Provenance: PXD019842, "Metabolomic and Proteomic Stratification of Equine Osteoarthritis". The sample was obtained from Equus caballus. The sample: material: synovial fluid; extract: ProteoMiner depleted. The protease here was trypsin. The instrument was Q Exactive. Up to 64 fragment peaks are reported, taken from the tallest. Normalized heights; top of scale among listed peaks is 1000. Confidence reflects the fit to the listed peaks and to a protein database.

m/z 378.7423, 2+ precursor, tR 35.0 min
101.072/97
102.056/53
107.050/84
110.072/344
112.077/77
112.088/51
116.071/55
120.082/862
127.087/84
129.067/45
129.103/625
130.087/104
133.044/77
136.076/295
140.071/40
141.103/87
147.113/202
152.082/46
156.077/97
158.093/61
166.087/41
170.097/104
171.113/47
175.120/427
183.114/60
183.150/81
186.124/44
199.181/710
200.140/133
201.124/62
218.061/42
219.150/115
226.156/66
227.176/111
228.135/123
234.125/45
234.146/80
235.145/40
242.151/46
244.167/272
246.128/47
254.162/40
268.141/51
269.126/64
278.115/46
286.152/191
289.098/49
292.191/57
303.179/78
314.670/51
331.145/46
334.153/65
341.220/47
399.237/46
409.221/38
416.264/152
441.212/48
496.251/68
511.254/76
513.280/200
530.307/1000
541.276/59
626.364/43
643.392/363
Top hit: [Carbamidomethyl]-AVLLAGR
Reliability: 60%
Not ruled out: nothing close
Precursor neutral mass: 755.470 Da
Matched peaks:
101.072	a1
112.088	imm. R-NH3
129.067	b1
158.093	y1-NH3
175.120	y1
200.140	a2
228.135	b2
286.152	y3-NH3
303.179	y3
341.220	b3
399.237	y4-NH3
416.264	y4